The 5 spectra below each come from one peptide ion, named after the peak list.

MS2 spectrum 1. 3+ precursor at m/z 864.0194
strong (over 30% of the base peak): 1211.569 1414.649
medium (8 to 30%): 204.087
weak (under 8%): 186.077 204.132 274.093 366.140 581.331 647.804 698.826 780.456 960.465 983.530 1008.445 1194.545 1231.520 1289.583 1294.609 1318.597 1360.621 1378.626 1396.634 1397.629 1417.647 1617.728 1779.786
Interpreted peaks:
- Y1, 1414.649
- Y0, 1211.569
- HexNAc, 204.087
- HexHexNAc, 366.140
- Y2, 1617.728
- HexNAc-H2O, 186.077
- y8, 960.465
- y2, 204.132
- Y3, 1779.786
- y5, 581.331
- b8, 1008.445
Potential peptides:
* N[+1378.4757]HTYDTYIGK	90%
Intensity explained: 82%
Species: Danio rerio
Order taken from the database: N1-H2, T3-D5, T6-I8, G9-K10

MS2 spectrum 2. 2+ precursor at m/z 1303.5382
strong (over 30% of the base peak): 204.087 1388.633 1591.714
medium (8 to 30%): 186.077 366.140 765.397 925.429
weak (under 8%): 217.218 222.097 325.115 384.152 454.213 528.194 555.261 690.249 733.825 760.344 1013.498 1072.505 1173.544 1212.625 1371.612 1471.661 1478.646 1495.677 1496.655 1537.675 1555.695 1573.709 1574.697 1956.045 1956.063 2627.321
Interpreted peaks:
- Y1, 1591.714
- HexNAc, 204.087
- Y0, 1388.633
- y6, 765.397
- HexHexNAc, 366.140
- HexNAc-H2O, 186.077
- y7, 925.429
- Hex2HexNAc, 528.194
- y9, 1173.544
- y8, 1072.505
- y4, 555.261
- y3, 454.213
Potential peptides:
* N[+1216.4229]TTFC[+57.0215]PLTC[+57.0215]FK picked at isotope +1	90%
Intensity explained: 82%
Species: Danio rerio
Order taken from the database: N1-T2, P6-L7, C9-K11

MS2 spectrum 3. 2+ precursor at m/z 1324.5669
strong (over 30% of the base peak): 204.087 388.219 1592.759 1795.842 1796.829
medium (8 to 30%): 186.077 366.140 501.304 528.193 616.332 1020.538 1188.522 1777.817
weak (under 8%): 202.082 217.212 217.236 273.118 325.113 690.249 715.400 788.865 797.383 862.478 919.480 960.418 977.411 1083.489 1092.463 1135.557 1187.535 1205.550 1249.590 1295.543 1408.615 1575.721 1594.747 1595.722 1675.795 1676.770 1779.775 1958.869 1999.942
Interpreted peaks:
- HexNAc, 204.087
- Y1, 1795.842
- y4, 388.219
- Y0, 1592.759
- HexHexNAc, 366.140
- HexNAc-H2O, 186.077
- b12-17, 1188.522
- y6, 616.332
- Hex2HexNAc, 528.193
- y5, 501.304
- y10, 1020.538
- b12, 1205.550
- y7, 715.400
- y9, 919.480
- y11, 1135.557
- b11, 1092.463
- b3, 273.118
- b12-18, 1187.535
- y8, 862.478
- b2, 202.082
- b10-17, 960.418
- y12, 1249.590
Potential peptides:
* NSAAN[+1054.3700]DTGFVDIPSGK picked at isotope +1	90%
Intensity explained: 74%
Species: Danio rerio
Order taken from the database: N1-S2, P13-K16

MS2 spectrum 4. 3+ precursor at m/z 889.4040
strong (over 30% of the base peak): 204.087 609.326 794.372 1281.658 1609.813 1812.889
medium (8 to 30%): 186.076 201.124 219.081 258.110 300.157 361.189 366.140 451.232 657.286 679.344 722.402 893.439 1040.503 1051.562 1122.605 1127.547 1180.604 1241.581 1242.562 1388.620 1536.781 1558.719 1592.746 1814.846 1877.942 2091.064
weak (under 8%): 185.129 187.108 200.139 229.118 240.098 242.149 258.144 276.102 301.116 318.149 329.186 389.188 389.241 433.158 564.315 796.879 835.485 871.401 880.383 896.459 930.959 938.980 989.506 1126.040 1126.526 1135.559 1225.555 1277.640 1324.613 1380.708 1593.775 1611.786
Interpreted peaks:
- HexNAc, 204.087
- Y0, 1609.813
- Y1, 1812.889
- y11, 1281.658
- y5, 609.326
- y9, 1051.562
- HexNAc-H2O, 186.076
- b10-18, 1040.503
- y10, 1180.604
- y6, 722.402
- HexHexNAc, 366.140
- internal-VT, 201.124
- y3, 389.241
- y7, 835.485
- y2-18, 258.144
- y12, 1380.708
Potential peptides:
* DNVTESELLGYLEK, glycosylated (about 1054 Da of glycan, composition uncertain), taking the precursor as the M+2 isotope peak	90%

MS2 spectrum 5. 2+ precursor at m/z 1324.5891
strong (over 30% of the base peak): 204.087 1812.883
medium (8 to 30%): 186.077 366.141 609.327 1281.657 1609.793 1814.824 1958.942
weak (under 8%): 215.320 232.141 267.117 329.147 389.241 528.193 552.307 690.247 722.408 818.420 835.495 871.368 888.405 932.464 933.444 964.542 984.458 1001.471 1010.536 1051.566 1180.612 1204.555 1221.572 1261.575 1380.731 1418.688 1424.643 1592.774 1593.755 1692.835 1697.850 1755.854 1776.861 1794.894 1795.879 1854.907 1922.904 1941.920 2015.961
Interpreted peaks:
- HexNAc, 204.087
- Y1, 1812.883
- Y0, 1609.793
- HexNAc-H2O, 186.077
- HexHexNAc, 366.141
- y11, 1281.657
- y5, 609.327
- Y1+Fuc, 1958.942
- y9, 1051.566
- Hex2HexNAc, 528.193
- y7, 835.495
- y6, 722.408
- y10, 1180.612
- y3, 389.241
- b9, 1001.471
- b11-17, 1204.555
- y8, 964.542
- b3, 329.147
- y12, 1380.731
- y4, 552.307
- Y2, 2015.961
- b9-17, 984.458
- b8-17, 871.368
- b8, 888.405
- b11, 1221.572
Potential peptides:
* DN[+1038.3751]VTESELLGYLEK	90%
Intensity explained: 84%
Species: Danio rerio
Order taken from the database: D1-N2, L12-K14

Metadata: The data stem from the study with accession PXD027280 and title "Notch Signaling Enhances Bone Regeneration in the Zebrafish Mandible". The sample derives from Danio rerio. enzyme=trypsin. Run on Q Exactive HF. Peaks come from MaxQuant's processed lists, in which most multiply charged fragments are given as 1+.